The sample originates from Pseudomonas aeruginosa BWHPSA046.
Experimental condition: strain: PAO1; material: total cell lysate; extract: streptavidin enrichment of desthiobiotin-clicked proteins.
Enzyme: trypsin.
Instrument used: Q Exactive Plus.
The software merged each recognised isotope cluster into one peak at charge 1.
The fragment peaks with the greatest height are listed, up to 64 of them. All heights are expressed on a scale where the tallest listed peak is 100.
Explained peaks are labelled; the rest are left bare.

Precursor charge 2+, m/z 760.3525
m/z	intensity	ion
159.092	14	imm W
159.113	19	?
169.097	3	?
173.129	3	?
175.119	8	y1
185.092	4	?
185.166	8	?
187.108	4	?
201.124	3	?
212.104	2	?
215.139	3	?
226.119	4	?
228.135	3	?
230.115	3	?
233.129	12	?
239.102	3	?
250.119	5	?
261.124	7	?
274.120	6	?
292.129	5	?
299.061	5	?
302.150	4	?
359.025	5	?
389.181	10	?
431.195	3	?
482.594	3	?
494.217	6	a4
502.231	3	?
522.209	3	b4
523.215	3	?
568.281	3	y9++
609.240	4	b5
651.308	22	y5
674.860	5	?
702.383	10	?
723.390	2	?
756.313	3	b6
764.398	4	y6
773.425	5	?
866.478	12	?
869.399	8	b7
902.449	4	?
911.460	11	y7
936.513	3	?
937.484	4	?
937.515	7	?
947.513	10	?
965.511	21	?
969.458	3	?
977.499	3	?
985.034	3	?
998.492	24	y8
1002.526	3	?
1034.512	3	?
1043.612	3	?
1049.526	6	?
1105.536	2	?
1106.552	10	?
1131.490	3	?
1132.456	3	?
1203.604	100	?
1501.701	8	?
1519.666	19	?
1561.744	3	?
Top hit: (-17.03)-QSWHSFIPYTDR
Confidence in the match: very strong, 99%
Alternative assignments: none
PTMs: cyclisation to pyroglutamate on the N-terminus; Formula: C71H94N18O20; Monoisotopic mass: 1518.6892 Da; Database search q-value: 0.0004; From protein: NADH-quinone oxidoreductase subunit C/D (nuoC, Q9I0J9); Protein positions: 257-268; Protein's organism: Pseudomonas aeruginosa; Order taken from the database: Q1-W3, P8-D11